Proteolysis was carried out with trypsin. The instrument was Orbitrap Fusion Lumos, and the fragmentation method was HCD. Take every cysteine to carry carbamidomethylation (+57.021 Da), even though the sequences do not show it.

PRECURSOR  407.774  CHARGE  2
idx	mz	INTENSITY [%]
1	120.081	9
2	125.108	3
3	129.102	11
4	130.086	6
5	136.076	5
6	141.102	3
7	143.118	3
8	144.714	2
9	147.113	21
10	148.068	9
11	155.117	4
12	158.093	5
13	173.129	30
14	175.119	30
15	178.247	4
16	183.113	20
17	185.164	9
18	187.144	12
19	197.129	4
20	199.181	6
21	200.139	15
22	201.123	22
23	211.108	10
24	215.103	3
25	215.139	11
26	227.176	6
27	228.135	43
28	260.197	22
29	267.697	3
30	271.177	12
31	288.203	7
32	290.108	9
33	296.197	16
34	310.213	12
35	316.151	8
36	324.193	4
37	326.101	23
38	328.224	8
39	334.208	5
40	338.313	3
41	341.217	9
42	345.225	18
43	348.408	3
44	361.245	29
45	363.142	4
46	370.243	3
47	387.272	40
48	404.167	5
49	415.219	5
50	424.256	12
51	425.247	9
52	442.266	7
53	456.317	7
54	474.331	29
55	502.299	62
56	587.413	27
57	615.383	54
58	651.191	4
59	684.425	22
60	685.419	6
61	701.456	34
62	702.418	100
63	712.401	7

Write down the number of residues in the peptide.
Number of residues: 7.

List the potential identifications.
LNILTIK, high

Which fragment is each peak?
147.11 y(1) | 260.20 y(2) | 361.25 y(3) | 474.33 y(4) | 587.41 y(5) | 701.46 y(6) | 228.14 b(2) | 341.22 b(3) | 129.10 y(1)-H2O | 130.09 y(1)-NH3 | 456.32 y(4)-H2O | 684.43 y(6)-NH3 | 211.11 b(2)-NH3 | 324.19 b(3)-NH3 | 200.14 a(2) | 310.21 internal ILT-H2O | 328.22 internal ILT | 442.27 internal NILT

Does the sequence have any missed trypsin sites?
No site was missed.

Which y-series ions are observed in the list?
y1, y2, y3, y4, y5 and y6.

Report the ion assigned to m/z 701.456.
For m/z 701.456, the assignment is y(6): the last 6 residues (NILTIK), charge 1+.

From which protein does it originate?
Puromycin-sensitive aminopeptidase (pam-1, Q4TT88), residues 152 to 158.